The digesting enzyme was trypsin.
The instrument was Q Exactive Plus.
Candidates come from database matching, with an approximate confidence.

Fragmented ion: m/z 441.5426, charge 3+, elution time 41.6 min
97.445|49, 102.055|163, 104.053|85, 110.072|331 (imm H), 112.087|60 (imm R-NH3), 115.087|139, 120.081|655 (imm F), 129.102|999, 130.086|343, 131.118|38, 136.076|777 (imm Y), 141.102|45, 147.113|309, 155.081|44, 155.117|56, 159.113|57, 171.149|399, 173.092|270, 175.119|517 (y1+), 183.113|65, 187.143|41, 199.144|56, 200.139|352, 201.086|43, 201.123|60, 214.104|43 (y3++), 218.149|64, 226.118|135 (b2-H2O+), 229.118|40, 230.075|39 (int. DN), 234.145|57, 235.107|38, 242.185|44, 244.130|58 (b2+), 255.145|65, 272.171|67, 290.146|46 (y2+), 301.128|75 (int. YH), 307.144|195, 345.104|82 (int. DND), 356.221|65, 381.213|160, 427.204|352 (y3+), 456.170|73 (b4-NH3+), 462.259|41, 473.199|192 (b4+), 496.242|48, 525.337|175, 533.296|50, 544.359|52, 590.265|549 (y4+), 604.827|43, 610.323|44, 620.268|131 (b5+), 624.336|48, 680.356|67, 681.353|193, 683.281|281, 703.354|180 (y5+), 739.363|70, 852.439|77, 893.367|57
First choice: KDNDFIYHDR, 0.99
Formula: C58H83N17O19; Mass error: +0.6 ppm; Intensity explained: 43%; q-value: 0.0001; Observed mass: 1321.606 Da; Order taken from the database: K1-D2, N3-D4
Likely also present: NLDKLDKDYAK/3 at m/z 441.57, with 147.113 y1+ | 218.149 y2+ | 381.213 y3+ | 496.242 y4+ | 624.336 y5+ | 739.363 y6+